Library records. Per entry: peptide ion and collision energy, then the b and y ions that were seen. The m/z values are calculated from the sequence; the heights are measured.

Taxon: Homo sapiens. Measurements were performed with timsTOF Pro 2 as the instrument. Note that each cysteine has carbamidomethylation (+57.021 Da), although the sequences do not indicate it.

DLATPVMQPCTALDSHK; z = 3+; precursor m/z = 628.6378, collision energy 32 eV
1287.582|57 (y11)
1156.542|45 (y10)
1113.507|55 (b10)
1028.483|43 (y9)
931.430|16 (y8)
884.940|79 (y16²⁺)
856.423|46 (b8)
828.398|54 (y15²⁺)
792.879|96 (y14²⁺)
771.400|54 (y7)
742.355|83 (y13²⁺)
728.365|60 (b7)
693.829|55 (y12²⁺)
670.352|48 (y6)
599.315|48 (y5)
597.324|65 (b6)
514.745|100 (y9²⁺)
486.231|44 (y4)
401.203|90 (b4)
371.204|71 (y3)
300.161|65 (y5²⁺)
300.155|83 (b3)
284.172|62 (y2)
229.118|62 (b2)

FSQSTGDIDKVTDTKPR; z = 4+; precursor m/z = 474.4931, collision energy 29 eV
944.552|39 (y8)
816.457|55 (y7)
766.899|73 (y14²⁺)
748.349|64 (b14²⁺)
723.383|100 (y13²⁺)
717.389|37 (y6)
672.859|5 (y12²⁺)
616.341|53 (y5)
586.835|63 (y10²⁺)
530.293|93 (y9²⁺)
501.314|85 (y4)
472.780|91 (y8²⁺)
359.198|53 (y6²⁺)

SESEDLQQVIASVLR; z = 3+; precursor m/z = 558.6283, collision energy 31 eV
1016.453|30 (b9)
1013.610|62 (y9)
917.385|52 (b8)
885.552|34 (y8)
789.326|75 (b7)
757.493|81 (y7)
661.268|63 (b6)
658.425|100 (y6)
548.183|25 (b5)
545.341|82 (y5)
474.303|50 (y4)
433.157|38 (b4)
387.271|49 (y3)
304.114|44 (b3)
217.082|48 (b2)

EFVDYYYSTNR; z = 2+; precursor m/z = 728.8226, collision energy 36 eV
1180.527|18 (y9)
1081.458|86 (y8)
966.432|55 (y7)
803.368|82 (y6)
640.305|100 (y5)
477.242|77 (y4)
390.210|88 (y3)

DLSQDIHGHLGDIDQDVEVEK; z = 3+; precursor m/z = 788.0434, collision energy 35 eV
1246.580|52 (y11)
1173.565|32 (b11)
1108.509|53 (b20²⁺)
1067.506|43 (y19²⁺)
1023.990|52 (y18²⁺)
1003.459|32 (b9)
994.453|74 (b18²⁺)
961.447|71 (y8)
959.961|19 (y17²⁺)
929.932|53 (b17²⁺)
866.400|43 (b8)
846.420|42 (y7)
845.905|63 (y15²⁺)
822.884|70 (b15²⁺)
809.379|27 (b7)
777.376|66 (y14²⁺)
718.362|52 (y6)
701.341|82 (b13²⁺)
680.336|70 (y12²⁺)
672.320|61 (b6)
644.799|52 (b12²⁺)
603.335|44 (y5)
587.286|100 (b11²⁺)
559.236|43 (b5)
558.775|59 (b10²⁺)
504.266|35 (y4)
502.233|69 (b9²⁺)
444.209|52 (b4)
375.224|35 (y3)
276.155|29 (y2)

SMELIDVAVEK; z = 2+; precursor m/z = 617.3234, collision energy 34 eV
1015.567|77 (y9)
886.524|46 (y8)
773.440|67 (y7)
660.356|89 (y6)
574.291|54 (b5)
545.329|67 (y5)
461.206|100 (b4)
375.224|74 (y3)
348.122|87 (b3)
276.155|86 (y2)
219.080|75 (b2)

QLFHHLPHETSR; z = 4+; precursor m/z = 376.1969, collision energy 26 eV
839.437|37 (y7)
776.420|16 (b6)
726.353|100 (y6)
629.300|54 (y5)
557.281|64 (y9²⁺)
492.241|95 (y4)
437.240|97 (b7²⁺)
363.680|79 (y6²⁺)
363.199|70 (y3)

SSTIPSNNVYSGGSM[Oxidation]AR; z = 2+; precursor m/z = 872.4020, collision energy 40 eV
1355.601|85 (y13)
1207.559|65 (b12)
1171.516|36 (y11)
1063.505|78 (b10)
1057.473|100 (y10)
943.430|48 (y9)
900.442|60 (b9)
844.362|28 (y8)
801.374|50 (b8)
681.298|93 (y7)
594.266|16 (y6)
389.203|90 (b4)

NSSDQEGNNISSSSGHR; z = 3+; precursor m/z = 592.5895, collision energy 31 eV
831.359|13 (y16²⁺)
830.411|41 (y8)
787.843|40 (y15²⁺)
717.327|72 (y7)
686.814|51 (y13²⁺)
661.242|58 (b6)
630.295|41 (y6)
622.784|42 (y12²⁺)
532.200|36 (b5)
369.199|100 (y3)

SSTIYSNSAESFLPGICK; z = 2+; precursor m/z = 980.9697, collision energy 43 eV
1654.796|37 (b16)
1572.736|22 (y14)
1409.673|32 (y13)
1322.641|17 (y12)
1208.598|25 (y11)
1050.529|18 (y9)
921.486|20 (y8)
911.411|22 (b9)
840.373|36 (b8)
834.454|43 (y7)
753.341|39 (b7)
687.386|48 (y6)
639.298|32 (b6)
574.302|100 (y5)
552.266|46 (b5)
477.249|7 (y4)
389.203|32 (b4)
307.143|60 (y2)

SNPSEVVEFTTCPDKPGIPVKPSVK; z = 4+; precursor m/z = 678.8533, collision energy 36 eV
1021.640|14 (y10)
936.008|37 (y17²⁺)
862.474|26 (y16²⁺)
811.950|29 (y15²⁺)
761.427|41 (y14²⁺)
754.482|20 (y7)
713.346|32 (b7)
681.411|60 (y13²⁺)
614.278|36 (b6)
558.361|35 (y5)
515.210|52 (b5)
430.266|100 (y4)
377.745|42 (y7²⁺)

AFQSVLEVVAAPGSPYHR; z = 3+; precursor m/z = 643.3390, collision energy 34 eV
1282.654|21 (y12)
1153.611|18 (y11)
1054.543|17 (y10)
1044.572|12 (b10)
955.474|19 (y9)
884.437|31 (y8)
874.467|25 (b8)
855.452|29 (y16²⁺)
813.400|100 (y7)
775.398|43 (b7)
716.347|21 (y6)
659.326|16 (y5)
646.356|22 (b6)
572.294|17 (y4)
533.272|21 (b5)
442.722|39 (y8²⁺)
434.203|19 (b4)
407.204|34 (y7²⁺)
347.171|27 (b3)

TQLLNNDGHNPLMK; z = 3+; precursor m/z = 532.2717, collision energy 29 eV
1139.526|63 (y10)
1025.483|48 (y9)
993.475|51 (b9)
911.440|28 (y8)
796.413|30 (y7)
747.380|84 (y13²⁺)
739.392|30 (y6)
683.351|87 (y12²⁺)
626.809|100 (y11²⁺)
602.333|57 (y5)
570.267|56 (y10²⁺)
488.290|33 (y4)
456.282|63 (b4)